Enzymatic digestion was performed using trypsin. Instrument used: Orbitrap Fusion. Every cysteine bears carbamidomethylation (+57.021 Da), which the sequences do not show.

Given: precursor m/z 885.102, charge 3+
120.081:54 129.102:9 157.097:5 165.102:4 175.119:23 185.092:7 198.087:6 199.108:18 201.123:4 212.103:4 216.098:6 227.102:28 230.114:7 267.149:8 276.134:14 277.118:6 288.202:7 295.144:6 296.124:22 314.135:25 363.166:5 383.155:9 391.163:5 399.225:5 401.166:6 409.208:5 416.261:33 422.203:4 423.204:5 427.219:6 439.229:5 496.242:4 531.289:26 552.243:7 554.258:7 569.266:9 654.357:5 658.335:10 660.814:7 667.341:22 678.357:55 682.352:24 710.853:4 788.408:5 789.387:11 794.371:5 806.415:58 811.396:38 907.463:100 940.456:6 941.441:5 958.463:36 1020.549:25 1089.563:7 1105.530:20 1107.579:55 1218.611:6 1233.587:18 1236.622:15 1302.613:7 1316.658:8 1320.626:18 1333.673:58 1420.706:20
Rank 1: KDGGPNIEFFQSPESLTQFDQIR
How sure: 99%
Competing matches: nothing close
Mods: none
Matched intensity: 93%
Cleavages seen: 17 of 22
Peak annotations: {"120.081": "imm F", "157.097": "SP-CO internal", "175.119": "y1", "185.092": "SP internal", "198.087": "QS-H2O internal", "201.123": "SL internal", "212.103": "PN internal", "216.098": "QS internal", "227.102": "b2-NH3", "230.114": "TQ internal", "267.149": "FF-CO internal", "276.134": "b6-H2O++", "277.118": "EF internal", "288.202": "y2", "295.144": "FF internal", "296.124": "SPE-H2O internal", "314.135": "SPE internal", "363.166": "FQS internal", "391.163": "QFD internal", "401.166": "SPES internal", "416.261": "y3", "423.204": "FFQ internal", "427.219": "PESL internal", "531.289": "y4", "552.243": "b6-NH3", "569.266": "b6", "654.357": "a7", "658.335": "y11-H2O++", "660.814": "b12++", "667.341": "y11++", "678.357": "y5", "682.352": "b7", "710.853": "y12++", "788.408": "y6-H2O", "789.387": "y6-NH3", "794.371": "b8-NH3", "806.415": "y6", "811.396": "b8", "907.463": "y7", "940.456": "b9-H2O", "941.441": "b9-NH3", "958.463": "b9", "1020.549": "y8", "1089.563": "y9-H2O", "1105.530": "b10", "1107.579": "y9", "1218.611": "y10-H2O", "1233.587": "b11", "1236.622": "y10", "1302.613": "b12-H2O", "1316.658": "y11-NH3", "1320.626": "b12", "1333.673": "y11", "1420.706": "y12"}